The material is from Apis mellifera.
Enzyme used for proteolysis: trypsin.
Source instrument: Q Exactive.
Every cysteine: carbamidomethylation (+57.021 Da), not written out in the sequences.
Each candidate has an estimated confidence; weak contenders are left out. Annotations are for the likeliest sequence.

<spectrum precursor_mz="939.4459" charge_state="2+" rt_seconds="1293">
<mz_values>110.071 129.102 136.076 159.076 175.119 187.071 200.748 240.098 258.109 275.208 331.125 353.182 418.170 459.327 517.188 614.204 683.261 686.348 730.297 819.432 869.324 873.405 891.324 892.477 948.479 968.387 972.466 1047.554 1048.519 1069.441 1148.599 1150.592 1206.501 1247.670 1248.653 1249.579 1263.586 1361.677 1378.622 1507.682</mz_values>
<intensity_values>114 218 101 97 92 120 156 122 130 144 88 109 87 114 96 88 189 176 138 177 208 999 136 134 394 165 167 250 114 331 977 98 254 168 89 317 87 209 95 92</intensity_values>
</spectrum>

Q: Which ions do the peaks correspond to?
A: y2 at 275.208; y4 at 459.327; y7 at 819.432; y8 at 948.479; y9 at 1047.554; y10 at 1148.599; y11 at 1247.670; b2 at 187.071; b5 at 517.188; b7 at 730.297; y1-H2O at 129.102; b6-NH3 at 614.204; a2 at 159.076; internal TND at 331.125

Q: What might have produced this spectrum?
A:
1. DATNDNVTVECAEAIKK, 99%

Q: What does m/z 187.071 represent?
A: At m/z 187.071: b2, corresponding to the first 2 residues (DA), charge 1+.

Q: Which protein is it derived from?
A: Isocitrate dehydrogenase [NADP] (LOC551276, A0A7M7R7E3), residues 108 to 124.